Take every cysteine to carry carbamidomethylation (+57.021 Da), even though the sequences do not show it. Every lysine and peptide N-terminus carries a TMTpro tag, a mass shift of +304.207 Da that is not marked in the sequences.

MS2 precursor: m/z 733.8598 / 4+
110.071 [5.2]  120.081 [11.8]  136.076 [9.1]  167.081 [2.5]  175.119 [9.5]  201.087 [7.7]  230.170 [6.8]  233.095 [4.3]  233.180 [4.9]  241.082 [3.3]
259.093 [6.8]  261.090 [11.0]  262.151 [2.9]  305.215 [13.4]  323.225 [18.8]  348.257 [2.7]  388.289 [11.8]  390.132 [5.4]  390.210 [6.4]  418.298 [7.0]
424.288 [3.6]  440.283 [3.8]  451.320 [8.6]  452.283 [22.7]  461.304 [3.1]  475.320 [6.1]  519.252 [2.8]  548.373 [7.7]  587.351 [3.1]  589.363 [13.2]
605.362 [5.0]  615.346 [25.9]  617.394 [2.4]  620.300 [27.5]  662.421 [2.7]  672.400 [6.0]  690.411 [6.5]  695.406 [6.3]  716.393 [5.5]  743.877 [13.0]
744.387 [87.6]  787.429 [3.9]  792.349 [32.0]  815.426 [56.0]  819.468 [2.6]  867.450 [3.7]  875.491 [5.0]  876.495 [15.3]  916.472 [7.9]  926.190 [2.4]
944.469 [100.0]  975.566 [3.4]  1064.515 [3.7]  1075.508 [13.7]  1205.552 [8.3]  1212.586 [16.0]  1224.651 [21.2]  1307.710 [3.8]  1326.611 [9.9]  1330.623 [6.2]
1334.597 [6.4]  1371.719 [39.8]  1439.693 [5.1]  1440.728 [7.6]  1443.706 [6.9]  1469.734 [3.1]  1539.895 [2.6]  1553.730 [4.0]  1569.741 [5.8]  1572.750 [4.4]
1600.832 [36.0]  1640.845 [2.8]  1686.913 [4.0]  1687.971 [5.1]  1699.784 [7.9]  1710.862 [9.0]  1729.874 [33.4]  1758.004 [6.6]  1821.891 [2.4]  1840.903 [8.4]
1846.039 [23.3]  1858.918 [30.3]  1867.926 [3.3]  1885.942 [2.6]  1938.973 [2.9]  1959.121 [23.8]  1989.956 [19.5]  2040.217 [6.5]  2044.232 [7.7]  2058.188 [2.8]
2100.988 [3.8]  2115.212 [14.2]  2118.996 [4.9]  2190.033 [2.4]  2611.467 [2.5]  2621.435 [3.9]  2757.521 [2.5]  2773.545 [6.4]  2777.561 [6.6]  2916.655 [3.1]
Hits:
* FYEAEMEELDFKGDTEQSR, 99%
Modifications: only the fixed ones | Formula: C116[13C]14H196N26[15N]4O44S | Theoretical neutral mass: 2931.4093 Da | Mass error: +0.3 ppm | Explained intensity: 53% | Cleavages seen: 15 of 18 | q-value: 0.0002 | Protein match: Serpin B6 (Serpinb6a, A0ABK0LM84) | Protein's organism: Rattus norvegicus | Order taken from the database: E7-L9, G13-D14
Annotated peaks: {"immonium F": 120.081, "immonium Y": 136.076, "y1": 175.119, "EA internal": 201.087, "EM-CO internal": 233.095, "EE-H2O internal": 241.082, "EE internal": 259.093, "EM internal": 261.090, "y2": 262.151, "cleaved tag": 305.215, "EME internal": 390.132, "y3": 390.210, "a1": 424.288, "b1": 452.283, "y4": 519.252, "a2": 587.351, "KGD internal": 605.362, "b2": 615.346, "y5": 620.300, "DFK internal": 695.406, "a3": 716.393, "y10++": 743.877, "b3": 744.387, "a4": 787.429, "y7": 792.349, "b4": 815.426, "a5": 916.472, "b5": 944.469, "b6": 1075.508, "y8": 1224.651, "y9": 1371.719, "y12-H2O": 1710.862, "y13-NH3": 1840.903, "y15-NH3": 2100.988}

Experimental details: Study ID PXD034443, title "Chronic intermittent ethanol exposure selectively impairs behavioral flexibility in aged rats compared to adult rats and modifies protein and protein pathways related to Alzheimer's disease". The sample is from Rattus norvegicus. Recorded for this sample: material: hippocampus; time: aged (70 weeks old at start); tmt mix: ethanol gavage and water gavage rats; fraction: 16. The digestion used trypsin. MS instrument: Q Exactive HF.